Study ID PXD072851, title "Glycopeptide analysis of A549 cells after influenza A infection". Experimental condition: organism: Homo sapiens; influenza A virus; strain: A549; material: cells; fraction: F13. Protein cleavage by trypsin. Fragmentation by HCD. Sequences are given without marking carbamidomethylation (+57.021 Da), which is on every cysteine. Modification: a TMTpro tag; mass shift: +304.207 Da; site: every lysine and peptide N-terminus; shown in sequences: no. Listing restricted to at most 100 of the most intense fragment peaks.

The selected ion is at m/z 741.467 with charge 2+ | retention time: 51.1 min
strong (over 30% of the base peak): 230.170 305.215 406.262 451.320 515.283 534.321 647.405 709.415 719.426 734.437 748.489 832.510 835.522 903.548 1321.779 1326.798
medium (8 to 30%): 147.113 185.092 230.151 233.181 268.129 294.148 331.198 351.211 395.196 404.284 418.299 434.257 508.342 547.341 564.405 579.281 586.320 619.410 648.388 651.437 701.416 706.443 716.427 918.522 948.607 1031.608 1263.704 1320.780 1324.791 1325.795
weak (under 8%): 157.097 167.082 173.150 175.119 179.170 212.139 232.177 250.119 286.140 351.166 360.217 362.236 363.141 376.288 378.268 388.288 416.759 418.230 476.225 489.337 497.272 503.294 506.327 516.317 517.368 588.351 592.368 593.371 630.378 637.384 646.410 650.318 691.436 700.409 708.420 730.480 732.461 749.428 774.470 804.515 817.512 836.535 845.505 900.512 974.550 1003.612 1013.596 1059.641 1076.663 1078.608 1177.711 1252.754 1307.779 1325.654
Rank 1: TQLSPSIK [99%]
Modified residues: only the fixed ones; Chemical formula: C54[13C]14H118N12[15N]4O19; Calculated monoisotopic mass: 1480.9110 Da; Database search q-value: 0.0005; Organism: Homo sapiens; Precursor neutral mass: 1480.919 Da
Marked peaks: tag ion = 305.215, a1 = 378.268, b1 = 406.262, y1 = 451.320, a2 = 506.327, b2 = 534.321, y2 = 564.405, a3 = 619.410, b3-NH3 = 630.378, b3 = 647.405, y3 = 651.437, a4 = 706.443, b4-H2O = 716.427, y4-H2O = 730.480, precursor-H2O 2+ = 732.461, b4 = 734.437, y4 = 748.489, y5-H2O = 817.512, y5 = 835.522, b6-H2O = 900.512, b6 = 918.522, y6 = 948.607, a7 = 1003.612, b7-H2O = 1013.596, b7 = 1031.608, y7-NH3 = 1059.641, y7 = 1076.663